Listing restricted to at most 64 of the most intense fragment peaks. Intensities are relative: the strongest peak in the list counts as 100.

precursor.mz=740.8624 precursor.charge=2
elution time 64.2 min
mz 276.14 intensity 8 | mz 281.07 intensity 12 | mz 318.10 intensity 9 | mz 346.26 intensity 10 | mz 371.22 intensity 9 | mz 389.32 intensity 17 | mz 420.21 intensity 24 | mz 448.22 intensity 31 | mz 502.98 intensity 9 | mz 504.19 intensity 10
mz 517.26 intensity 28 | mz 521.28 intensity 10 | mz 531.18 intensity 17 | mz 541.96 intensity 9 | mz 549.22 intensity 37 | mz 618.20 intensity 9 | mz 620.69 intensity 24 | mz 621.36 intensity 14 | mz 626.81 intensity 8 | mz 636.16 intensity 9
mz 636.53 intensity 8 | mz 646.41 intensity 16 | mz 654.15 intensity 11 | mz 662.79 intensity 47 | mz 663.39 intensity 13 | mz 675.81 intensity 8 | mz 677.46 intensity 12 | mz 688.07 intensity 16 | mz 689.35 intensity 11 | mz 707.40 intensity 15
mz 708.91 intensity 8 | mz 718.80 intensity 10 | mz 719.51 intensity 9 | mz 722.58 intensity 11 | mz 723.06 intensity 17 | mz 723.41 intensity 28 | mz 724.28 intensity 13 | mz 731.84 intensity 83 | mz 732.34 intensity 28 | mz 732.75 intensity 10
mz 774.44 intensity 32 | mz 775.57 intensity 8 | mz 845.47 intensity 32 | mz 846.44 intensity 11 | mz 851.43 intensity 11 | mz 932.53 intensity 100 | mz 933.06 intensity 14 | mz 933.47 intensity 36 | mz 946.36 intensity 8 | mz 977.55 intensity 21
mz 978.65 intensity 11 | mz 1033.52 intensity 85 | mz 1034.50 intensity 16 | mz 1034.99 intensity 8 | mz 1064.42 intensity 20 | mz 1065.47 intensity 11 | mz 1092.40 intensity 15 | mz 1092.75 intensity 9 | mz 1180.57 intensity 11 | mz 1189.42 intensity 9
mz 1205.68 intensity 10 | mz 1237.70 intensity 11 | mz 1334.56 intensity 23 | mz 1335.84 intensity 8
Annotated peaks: 276.14: y2, 371.22: y3-18, 389.32: y3, 420.21: a5, 448.22: b5, 517.26: y4 or y9^2+, 521.28: a6, 531.18: b6-18, 549.22: b6, 646.41: y5, 662.79: y12^2+, 689.35: b8-18, 707.40: b8, 731.84: parent-18^2+, 774.44: y6, 775.57: y6 iso1, 845.47: y7, 846.44: y7 iso1, 932.53: y8, 946.36: b10-18, 1033.52: y9, 1034.50: y9 iso1, 1092.40: b11, 1180.57: y10, 1205.68: b12, 1237.70: y11, 1334.56: b13
Candidate: GVSGFTSAQEQLEK
Match probability: 99%
Mods: none | Theoretical neutral mass: 1479.7205 Da | Backbone bonds with an ion: 11 of 13 | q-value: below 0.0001 | Measured neutral mass: 1479.710 Da

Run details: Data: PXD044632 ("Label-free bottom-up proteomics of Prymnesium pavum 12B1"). The material is from Prymnesium parvum. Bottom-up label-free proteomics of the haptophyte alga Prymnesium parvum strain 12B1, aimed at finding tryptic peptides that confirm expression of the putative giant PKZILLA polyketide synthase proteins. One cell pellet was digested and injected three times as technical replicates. The sample: strain: 12B1; material: lyophilized cell pellet; extract: tryptic peptides (urea/SDS lysate). Proteolysis: trypsin. The peptide ions were fragmented by CID; the mass spectrometer was Orbitrap Fusion. Fragments were measured at unit resolution, so match them within 0.5 m/z.